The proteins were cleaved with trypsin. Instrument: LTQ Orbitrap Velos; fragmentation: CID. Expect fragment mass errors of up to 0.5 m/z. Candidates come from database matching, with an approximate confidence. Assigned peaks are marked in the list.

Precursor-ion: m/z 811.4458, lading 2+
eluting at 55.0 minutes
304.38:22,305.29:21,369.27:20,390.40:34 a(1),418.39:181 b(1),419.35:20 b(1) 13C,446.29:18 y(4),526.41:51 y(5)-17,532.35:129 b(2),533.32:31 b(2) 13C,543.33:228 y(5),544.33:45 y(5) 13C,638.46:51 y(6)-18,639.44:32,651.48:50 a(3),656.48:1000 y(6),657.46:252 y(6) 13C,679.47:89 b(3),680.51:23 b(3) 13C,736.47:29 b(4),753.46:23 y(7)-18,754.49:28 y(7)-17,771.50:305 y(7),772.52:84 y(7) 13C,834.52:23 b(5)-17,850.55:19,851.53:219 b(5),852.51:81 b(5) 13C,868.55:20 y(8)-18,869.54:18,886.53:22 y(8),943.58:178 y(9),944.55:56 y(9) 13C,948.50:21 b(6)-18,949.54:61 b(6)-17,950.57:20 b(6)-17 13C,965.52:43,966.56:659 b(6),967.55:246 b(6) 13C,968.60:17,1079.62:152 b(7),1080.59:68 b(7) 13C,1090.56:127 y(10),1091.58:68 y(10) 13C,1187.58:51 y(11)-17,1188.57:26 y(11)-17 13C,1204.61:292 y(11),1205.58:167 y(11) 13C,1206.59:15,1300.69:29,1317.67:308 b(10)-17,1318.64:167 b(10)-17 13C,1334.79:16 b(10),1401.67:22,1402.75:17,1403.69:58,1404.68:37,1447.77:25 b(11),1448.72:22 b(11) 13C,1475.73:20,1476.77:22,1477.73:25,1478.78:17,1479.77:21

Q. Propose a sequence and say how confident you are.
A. (itraq8)-LNFGDDIPSALR (near certain, 99%)

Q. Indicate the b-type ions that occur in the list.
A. b1, b2, b3, b4, b5, b6, b7, b10 and b11.

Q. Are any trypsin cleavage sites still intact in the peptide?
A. No missed cleavages.

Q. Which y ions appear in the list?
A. y4, y5, y6, y7, y8, y9, y10 and y11.

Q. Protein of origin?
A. E3 ubiquitin-protein ligase CHIP (Stub1, A6HD62, Rattus norvegicus), residues 130 to 141.